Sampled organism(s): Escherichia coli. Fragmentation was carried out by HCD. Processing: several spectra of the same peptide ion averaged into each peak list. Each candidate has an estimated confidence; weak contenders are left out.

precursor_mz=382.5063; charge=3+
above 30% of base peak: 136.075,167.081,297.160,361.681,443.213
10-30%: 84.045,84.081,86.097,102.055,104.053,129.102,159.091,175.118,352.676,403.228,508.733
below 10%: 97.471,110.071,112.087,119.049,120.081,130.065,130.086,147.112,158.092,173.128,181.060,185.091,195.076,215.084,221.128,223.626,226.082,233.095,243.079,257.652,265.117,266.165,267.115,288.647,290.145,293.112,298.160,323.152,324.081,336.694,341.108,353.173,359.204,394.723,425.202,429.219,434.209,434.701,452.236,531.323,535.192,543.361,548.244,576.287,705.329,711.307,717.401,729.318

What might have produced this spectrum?
EMYEFRDR (very high, 99%)

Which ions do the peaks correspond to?
mz,ion
84.045,imm(E-H2O)
102.055,a1
104.053,imm(M)
112.087,imm(R-NH3)
120.081,imm(F)
136.075,imm(Y)
158.092,y1-NH3
175.118,y1
223.626,y3++
233.095,a2
243.079,b2-H2O
265.117,internal YE-CO
288.647,y4-NH3++
290.145,y2
293.112,internal YE
297.160,y4++
352.676,y5-H2O++
353.173,y5-H2O++ isotope
361.681,y5++
429.219,y3-NH3
434.209,y6-H2O++
434.701,y6-NH3++
443.213,y6++
508.733,y7++
548.244,internal EFRD
576.287,y4-NH3
705.329,y5-NH3

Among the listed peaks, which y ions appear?
y1, y2, y3, y4, y5, y6 and y7.

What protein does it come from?
Sulfate adenylyltransferase subunit 2 (cysD, P21156), residues 71 to 78.

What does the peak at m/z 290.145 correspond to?
The peak at m/z 290.145 belongs to y2, i.e. the last 2 residues (DR), charge 1+.